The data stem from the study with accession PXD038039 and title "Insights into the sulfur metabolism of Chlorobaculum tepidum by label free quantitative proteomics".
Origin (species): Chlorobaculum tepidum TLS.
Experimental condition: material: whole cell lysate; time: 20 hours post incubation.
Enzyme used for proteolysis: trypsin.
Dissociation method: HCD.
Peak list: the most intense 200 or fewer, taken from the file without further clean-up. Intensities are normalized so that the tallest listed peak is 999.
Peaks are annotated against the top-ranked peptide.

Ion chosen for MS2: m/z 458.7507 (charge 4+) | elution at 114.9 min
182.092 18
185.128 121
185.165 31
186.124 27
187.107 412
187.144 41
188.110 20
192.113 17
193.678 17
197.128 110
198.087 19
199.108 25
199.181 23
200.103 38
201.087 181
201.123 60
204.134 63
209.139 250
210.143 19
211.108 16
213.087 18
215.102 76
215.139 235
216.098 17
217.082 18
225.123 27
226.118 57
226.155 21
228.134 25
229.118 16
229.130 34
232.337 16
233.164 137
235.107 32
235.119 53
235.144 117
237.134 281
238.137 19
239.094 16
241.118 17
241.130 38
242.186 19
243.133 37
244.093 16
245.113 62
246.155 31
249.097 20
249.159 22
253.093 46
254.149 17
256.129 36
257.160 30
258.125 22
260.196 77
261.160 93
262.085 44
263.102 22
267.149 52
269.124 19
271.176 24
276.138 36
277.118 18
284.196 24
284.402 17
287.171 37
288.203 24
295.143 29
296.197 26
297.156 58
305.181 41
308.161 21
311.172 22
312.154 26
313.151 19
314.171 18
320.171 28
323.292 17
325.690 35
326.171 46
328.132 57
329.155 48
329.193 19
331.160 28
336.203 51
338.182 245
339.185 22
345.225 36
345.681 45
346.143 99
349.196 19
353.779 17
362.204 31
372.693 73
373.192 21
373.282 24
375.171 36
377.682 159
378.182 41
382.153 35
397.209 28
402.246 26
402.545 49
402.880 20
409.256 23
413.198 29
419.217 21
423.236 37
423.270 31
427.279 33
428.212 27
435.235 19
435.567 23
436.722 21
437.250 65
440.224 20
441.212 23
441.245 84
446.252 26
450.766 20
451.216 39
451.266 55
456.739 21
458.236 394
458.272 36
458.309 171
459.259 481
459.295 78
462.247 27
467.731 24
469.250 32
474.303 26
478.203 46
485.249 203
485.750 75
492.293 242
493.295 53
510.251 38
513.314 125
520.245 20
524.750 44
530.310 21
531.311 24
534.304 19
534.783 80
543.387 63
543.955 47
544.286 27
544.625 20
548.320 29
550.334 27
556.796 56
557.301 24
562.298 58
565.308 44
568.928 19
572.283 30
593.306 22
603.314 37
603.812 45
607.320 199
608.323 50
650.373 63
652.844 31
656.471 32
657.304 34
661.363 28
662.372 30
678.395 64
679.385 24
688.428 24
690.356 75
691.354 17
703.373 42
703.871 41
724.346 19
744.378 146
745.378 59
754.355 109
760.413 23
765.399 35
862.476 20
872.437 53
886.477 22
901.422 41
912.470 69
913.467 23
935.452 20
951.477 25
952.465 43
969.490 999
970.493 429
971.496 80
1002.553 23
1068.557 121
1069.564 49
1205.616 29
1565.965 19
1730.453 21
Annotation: y2 +AR (246.16), y3 +V (345.23), y4 +F (492.29), y5 +D (607.32), y6 +H (744.38), y6 2+ (372.69), y7 +Q (872.44), y7 2+ (436.72), y8 +P (969.49), y8 2+ (485.25), y9 +V (1068.56), y9 2+ (534.78), y10 +H (1205.62), y10 2+ (603.31), y10 3+ (402.55), y11 2+ +V (652.84), y11 3+ (435.57), y12 2+ +T (703.37), y12 3+ (469.25), b2 +LA (185.13), b3 +E (314.17), y2-NH3 (229.13), y7-NH3 2+ (428.21), y8-H2O (951.48), y8-NH3 (952.47), internal TVH-H2O (320.17), internal VHV (336.20), internal TVH (338.18), internal TVHV (437.25), internal ITVH (451.27), internal HVPQ (462.25), internal PQHD (478.20), internal TVH M+1 (339.19), y6 2+ M+1 (373.19), y10 3+ M+1 (402.88), y8 2+ M+1 (485.75), y4 M+1 (493.30), y10 2+ M+1 (603.81), y5 M+1 (608.32), y12 2+ M+1 (703.87), y6 M+1 (745.38), y8 M+1 (970.49), y8 M+2 (971.50), y9 M+1 (1069.56)
Candidate sequences: {"LAEITVHVPQHDFVAR": "secure"}
Monoisotopic mass: 1830.9741 Da | Share of listed intensity explained: 35% | Bonds covered: 13 of 15 | From protein: Ribosomal subunit interface protein (CT1634, Q8KBZ6) | Taxon: Chlorobaculum tepidum | Observed mass: 1830.974 Da | Order taken from the database: L1-A2, A15-R16
Likely interfering peptide: DVIFFPHM[+15.9949]KPE [z=3] - b2 (215.10), y2 (245.11), y4 (520.25), y5 (657.30), y6 (754.36), y7 (901.42)